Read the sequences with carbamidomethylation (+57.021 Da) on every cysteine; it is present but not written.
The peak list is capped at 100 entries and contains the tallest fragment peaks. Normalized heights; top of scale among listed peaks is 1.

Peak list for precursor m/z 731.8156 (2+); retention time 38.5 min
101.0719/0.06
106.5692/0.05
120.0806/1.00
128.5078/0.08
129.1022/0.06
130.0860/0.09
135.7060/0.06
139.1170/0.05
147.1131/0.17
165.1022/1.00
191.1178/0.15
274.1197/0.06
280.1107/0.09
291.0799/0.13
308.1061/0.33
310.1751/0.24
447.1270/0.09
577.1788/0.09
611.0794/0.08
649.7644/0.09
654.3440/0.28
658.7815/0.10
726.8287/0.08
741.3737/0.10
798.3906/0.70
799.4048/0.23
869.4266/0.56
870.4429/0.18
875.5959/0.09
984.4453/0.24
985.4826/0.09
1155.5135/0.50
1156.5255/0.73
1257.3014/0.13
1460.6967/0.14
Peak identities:
147.1131	y1 +K
310.1751	y2 +Y
654.3440	y6
741.3737	y7 +S
798.3906	y8 +G
869.4266	y9 +A
984.4453	y10 +D
1155.5135	y12 +GN
308.1061	b2 +FC
129.1022	y1-H2O
130.0860	y1-NH3
649.7644	y13-NH3^2
577.1788	b5-NH3
280.1107	a2
447.1270	int. CGND
120.0806	Imm-F
Interpretation: FCGNDAGSGSTVYK - 99%
Molecular formula: C61H91N17O23S; Calculated monoisotopic mass: 1461.6194 Da; Matched intensity: 57%; Bonds covered: 8 of 13; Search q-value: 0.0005; From protein: GH14048p (anon-WO0140519.212, Q9VE97); Protein positions: 273-286; Taxon: Drosophila melanogaster; Observed mass: 1461.617 Da; Stretches of unproven order: F1-C2, G3-N4, G9-V12

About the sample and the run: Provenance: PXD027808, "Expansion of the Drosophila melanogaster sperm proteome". Taxonomy: Drosophila melanogaster. Proteomic analysis of sperm isolated from seminal vesicles of Drosophila melanogaster males to expand the sperm proteome. Sperm came from 7-day-old virgin and mated males, about 300 males pooled per replicate, with two biological replicates per condition planned. Sample conditions: strain: w1118; material: sperm from seminal vesicles; time: 7 days old; medium: cornmeal medium. Digestion: trypsin. Spectra were acquired on Q Exactive.